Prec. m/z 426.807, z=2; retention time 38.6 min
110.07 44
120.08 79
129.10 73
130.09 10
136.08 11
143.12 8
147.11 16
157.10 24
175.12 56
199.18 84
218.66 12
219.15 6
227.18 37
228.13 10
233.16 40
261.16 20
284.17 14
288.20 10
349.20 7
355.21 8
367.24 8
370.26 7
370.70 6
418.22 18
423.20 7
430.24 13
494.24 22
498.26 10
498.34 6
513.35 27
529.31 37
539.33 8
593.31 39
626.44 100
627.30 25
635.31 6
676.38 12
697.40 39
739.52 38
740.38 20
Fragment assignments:
y(1)	147.11
y(4)	513.35
y(5)	626.44
y(6)	739.52
y(6)++	370.26
b(2)	227.18
y(1)-H2O	129.10
y(1)-NH3	130.09
a(2)	199.18
internal IRP	367.24
Hits:
* ILLIRPK: 65%
* LLLPRIK: 25%
Likely interfering peptide: LFVATM[+15.9949]R [z=2] - y(1) 175.12, b(2) 261.16, y(3) 423.20, y(4) 494.24, y(5) 593.31, y(6) 740.38

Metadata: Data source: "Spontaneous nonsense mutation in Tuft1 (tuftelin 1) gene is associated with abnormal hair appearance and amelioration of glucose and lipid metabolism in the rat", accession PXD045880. Sample source (organism): Rattus norvegicus. Sample conditions: strain: BXH6 recombinant inbred; material: liver; genotype: wild type. Enzymatic digestion was performed using trypsin. Mass spectrometer Orbitrap Exploris 480, fragmentation HCD.